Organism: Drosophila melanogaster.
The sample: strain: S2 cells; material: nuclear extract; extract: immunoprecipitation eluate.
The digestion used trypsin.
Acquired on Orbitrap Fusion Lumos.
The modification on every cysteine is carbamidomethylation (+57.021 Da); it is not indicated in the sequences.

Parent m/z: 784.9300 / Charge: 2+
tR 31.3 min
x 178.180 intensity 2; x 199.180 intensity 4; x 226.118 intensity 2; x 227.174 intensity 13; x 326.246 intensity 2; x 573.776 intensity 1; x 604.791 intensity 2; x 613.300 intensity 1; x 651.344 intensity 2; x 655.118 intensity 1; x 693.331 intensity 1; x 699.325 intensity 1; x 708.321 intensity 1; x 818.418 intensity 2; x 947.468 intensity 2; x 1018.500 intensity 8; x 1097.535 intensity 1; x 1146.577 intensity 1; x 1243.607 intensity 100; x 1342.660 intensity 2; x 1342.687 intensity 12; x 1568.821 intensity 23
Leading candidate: LLVPQAEGEDELKK
Probability correct: 0.90
Modified residues: none; Formula: C69H117N17O24; Share of listed intensity explained: 80%; Neutral mass: 1567.845 Da
Explained peaks: y7 at 818.42; y8 at 947.47; y9 at 1018.50; y10 at 1146.58; y10 2+ at 573.78; y11 at 1243.61; y12 at 1342.69; b2 at 227.17; b3 at 326.25; y11-H2O 2+ at 613.30; a2 at 199.18; internal-PQ at 226.12